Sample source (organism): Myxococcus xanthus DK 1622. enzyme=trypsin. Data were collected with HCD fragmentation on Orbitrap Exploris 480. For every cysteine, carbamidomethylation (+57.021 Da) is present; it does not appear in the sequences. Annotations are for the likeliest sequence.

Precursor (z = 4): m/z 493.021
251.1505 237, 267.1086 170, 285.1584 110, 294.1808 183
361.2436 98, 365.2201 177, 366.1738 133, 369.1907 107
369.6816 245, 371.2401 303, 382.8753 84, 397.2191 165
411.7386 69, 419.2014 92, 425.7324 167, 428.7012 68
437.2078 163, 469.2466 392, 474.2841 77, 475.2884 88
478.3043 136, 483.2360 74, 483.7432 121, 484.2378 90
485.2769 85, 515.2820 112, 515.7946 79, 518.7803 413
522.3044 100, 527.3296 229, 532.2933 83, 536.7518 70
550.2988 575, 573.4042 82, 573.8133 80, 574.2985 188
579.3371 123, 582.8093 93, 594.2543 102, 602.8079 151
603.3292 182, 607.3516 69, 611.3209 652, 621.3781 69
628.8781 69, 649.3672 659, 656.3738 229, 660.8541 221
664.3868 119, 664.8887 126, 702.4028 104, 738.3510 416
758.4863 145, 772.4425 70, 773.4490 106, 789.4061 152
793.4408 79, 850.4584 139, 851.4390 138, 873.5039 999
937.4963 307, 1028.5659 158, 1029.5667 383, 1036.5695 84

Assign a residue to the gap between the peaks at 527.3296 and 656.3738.
Between the peaks lies a gap of 129.0442, matching glutamate (E), for which the residue mass is 129.0426.

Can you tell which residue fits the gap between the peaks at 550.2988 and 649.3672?
The spacing comes out at 99.0684. That corresponds to valine (V), residue mass 99.0684.

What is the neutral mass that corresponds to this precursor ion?
The value is 1968.055 Da, the product of (m/z − 1.00728) and 4.

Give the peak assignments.
371.2401 = y3, 527.3296 = y5, 656.3738 = y6, 397.2191 = y7^2+, 850.4584 = y8, 425.7324 = y8^2+, 469.2466 = y9^2+, 518.7803 = y10^2+, 582.8093 = y11^2+, 611.3209 = y12^2+, 660.8541 = y13^2+, 267.1086 = b2, 366.1738 = b3, 550.2988 = b5, 649.3672 = b6, 574.2985 = y11-NH3^2+, 602.8079 = y12-NH3^2+, 419.2014 = b4-H2O, 532.2933 = b5-H2O, 522.3044 = a5, 285.1584 = VGQ internal

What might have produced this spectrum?
EHVALVVGQVSGHEGVPVR 99%

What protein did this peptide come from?
GTP cyclohydrolase-2 (ribA, Q1D4N5), residues 47 to 65.